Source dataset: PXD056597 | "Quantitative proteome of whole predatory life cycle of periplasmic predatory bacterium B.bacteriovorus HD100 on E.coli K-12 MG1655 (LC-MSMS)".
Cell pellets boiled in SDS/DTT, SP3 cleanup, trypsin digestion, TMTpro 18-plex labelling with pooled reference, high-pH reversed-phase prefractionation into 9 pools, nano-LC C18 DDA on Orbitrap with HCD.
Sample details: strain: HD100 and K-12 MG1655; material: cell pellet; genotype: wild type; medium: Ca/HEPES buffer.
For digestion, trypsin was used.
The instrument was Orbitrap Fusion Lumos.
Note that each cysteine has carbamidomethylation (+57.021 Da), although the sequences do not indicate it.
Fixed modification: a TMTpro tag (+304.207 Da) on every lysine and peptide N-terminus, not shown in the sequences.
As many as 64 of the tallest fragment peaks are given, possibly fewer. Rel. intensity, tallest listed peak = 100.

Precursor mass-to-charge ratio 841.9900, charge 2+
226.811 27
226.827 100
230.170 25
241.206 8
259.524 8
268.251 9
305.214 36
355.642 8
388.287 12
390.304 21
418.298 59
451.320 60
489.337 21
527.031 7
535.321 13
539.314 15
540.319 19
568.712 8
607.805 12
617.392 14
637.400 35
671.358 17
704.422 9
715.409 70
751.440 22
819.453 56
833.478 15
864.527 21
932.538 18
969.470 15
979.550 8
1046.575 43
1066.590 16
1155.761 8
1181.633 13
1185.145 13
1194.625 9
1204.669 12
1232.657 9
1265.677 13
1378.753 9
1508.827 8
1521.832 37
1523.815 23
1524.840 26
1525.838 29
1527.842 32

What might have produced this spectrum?
LAQSDLNWK
Match confidence: near certain, 99%

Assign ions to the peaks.
451.320: y1
637.400: y2
751.440: y3
864.527: y4
979.550: y5
1066.590: y6
1194.625: y7
1265.677: y8
418.298: b1
489.337: b2
617.392: b3
704.422: b4
819.453: b5
932.538: b6
1046.575: b7
1232.657: b8
390.304: a1
1204.669: a8
833.478: precursor-NH3²⁺
305.214: tag ion

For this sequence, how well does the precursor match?
Theoretical m/z = 841.9897, thus error = +0.4 ppm.